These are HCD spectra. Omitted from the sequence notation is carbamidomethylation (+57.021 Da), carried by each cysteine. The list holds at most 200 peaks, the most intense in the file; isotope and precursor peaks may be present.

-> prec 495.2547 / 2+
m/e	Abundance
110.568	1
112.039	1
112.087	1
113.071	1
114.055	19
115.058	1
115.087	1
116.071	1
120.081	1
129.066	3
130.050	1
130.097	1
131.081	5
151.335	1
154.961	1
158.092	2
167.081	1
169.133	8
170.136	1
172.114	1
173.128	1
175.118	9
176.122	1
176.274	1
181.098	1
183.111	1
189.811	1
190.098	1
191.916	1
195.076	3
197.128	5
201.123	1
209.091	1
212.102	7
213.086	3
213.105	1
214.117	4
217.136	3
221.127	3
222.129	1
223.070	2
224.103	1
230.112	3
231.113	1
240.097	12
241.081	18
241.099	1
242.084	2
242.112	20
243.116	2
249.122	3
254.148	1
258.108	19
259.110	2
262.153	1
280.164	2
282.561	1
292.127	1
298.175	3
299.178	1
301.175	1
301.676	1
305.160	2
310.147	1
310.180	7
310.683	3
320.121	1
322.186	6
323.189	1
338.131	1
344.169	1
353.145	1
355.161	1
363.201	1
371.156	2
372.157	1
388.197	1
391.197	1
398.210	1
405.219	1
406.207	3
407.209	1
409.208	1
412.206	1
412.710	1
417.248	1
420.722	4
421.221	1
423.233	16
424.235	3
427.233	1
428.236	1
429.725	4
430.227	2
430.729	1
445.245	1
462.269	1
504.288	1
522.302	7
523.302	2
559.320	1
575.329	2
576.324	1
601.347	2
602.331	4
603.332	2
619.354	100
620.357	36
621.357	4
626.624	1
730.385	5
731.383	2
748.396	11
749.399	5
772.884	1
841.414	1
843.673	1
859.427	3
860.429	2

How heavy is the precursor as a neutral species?
It is 988.495 Da, since (m/z − 1.00728) × 2 gives that value.

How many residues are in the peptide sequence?
Number of residues: 8.

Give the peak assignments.
175.118 -> y1, 322.186 -> y2, 423.233 -> y3, 522.302 -> y4, 619.354 -> y5, 310.180 -> y5++, 748.396 -> y6, 114.055 -> b1, 242.112 -> b2, 371.156 -> b3, 158.092 -> y1-NH3, 305.160 -> y2-NH3, 405.219 -> y3-H2O, 406.207 -> y3-NH3, 504.288 -> y4-H2O, 601.347 -> y5-H2O, 602.331 -> y5-NH3, 301.175 -> y5-H2O++, 730.385 -> y6-H2O, 859.427 -> y7-NH3, 429.725 -> y7-H2O++, 224.103 -> b2-H2O, 353.145 -> b3-H2O, 214.117 -> a2, 169.133 -> int PV-CO, 173.128 -> int VT-CO, 183.111 -> int VT-H2O, 197.128 -> int PV, 201.123 -> int VT, 221.127 -> int TF-CO, 230.112 -> int QE-CO, 231.113 -> int TF-H2O, 240.097 -> int QE-H2O, 249.122 -> int TF, 258.108 -> int QE, 280.164 -> int PVT-H2O, 298.175 -> int PVT, 355.161 -> int QEP, 445.245 -> int PVTF, 112.087 -> imm. R-NH3, 120.081 -> imm. F, 115.058 -> b1 iso1, 170.136 -> int PV-CO iso1, 176.122 -> y1 iso1, 222.129 -> int TF-CO iso1, 241.099 -> int QE-H2O iso1, 243.116 -> b2 iso1, 259.110 -> int QE iso1, 299.178 -> int PVT iso1, 301.676 -> y5-H2O++ iso1, 310.683 -> y5++ iso1, 323.189 -> y2 iso1, 372.157 -> b3 iso1, 407.209 -> y3-NH3 iso1, 424.235 -> y3 iso1, 430.227 -> y7-H2O++ iso1, 430.729 -> y7-H2O++ iso2, 523.302 -> y4 iso1, 603.332 -> y5-NH3 iso1, 620.357 -> y5 iso1, 621.357 -> y5 iso2, 731.383 -> y6-H2O iso1, 749.399 -> y6 iso1, 860.429 -> y7-NH3 iso1

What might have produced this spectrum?
[Acetyl]-AQEPVTFR, 99%

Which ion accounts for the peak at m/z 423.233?
At m/z 423.233 the ion is y3, which denotes the last 3 residues (TFR), charge 1+.